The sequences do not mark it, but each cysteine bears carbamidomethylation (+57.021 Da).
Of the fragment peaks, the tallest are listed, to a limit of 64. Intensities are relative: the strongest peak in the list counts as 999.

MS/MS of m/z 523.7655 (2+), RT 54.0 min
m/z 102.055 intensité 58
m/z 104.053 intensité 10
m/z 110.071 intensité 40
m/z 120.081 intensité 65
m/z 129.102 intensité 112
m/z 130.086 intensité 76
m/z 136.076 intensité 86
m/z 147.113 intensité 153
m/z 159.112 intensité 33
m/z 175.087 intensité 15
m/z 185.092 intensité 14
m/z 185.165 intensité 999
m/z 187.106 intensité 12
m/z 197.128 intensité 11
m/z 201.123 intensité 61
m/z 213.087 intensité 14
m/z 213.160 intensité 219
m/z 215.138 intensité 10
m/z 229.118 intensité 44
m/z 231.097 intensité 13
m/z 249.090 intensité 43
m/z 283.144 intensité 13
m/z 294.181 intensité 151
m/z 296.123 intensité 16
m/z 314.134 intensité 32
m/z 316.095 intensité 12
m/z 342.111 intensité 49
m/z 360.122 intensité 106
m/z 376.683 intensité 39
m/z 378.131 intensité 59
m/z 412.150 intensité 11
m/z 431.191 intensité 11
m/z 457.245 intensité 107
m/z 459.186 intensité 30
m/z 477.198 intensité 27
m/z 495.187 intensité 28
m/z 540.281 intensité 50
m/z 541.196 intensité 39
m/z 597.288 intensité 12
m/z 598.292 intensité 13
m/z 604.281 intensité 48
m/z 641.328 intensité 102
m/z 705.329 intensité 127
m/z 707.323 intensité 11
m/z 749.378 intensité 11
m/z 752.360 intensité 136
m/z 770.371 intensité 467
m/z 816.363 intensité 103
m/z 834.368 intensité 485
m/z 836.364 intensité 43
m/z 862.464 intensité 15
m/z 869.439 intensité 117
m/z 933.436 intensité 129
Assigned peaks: y1 +K (147.11), y2 +F (294.18), y3 +Y (457.25), y4 +M(ox) (604.28), y5 +T (705.33), y6 +E (834.37), y7 +V (933.44), b2 +LV (213.16), y1-18 (129.10), y1-17 (130.09), y4-64 (540.28), y5-64 (641.33), y6-64 (770.37), y6-18 (816.36), y7-64 (869.44), a2 (185.17), int(VE-28) (201.12), int(ET-18) (213.09), int(VE) (229.12), int(ET) (231.10), int(TM(ox)) (249.09), int(ETM(ox)-18) (360.12), int(ETM(ox)) (378.13), int(ETM(ox)Y) (541.20), imm(E) (102.06), imm(M) (104.05), imm(F) (120.08), imm(Y) (136.08)
Putative peptide: LVETM(ox)YFK - 99%
Molecular formula: C49H75N9O14S
Theoretical neutral mass: 1045.5154 Da
Precursor mass error: +1.0 ppm
Share of listed intensity explained: 86%
Source protein: Transmembrane protein 135 (TMEM135, Q86UB9)
Organism: Homo sapiens
Residues the ladder does not order: none

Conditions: This one is from Homo sapiens. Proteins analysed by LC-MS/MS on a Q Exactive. Conditions of this sample: method: Q Exactive, LC-MS/MS. The digestion used trypsin. Fragmentation mode: HCD.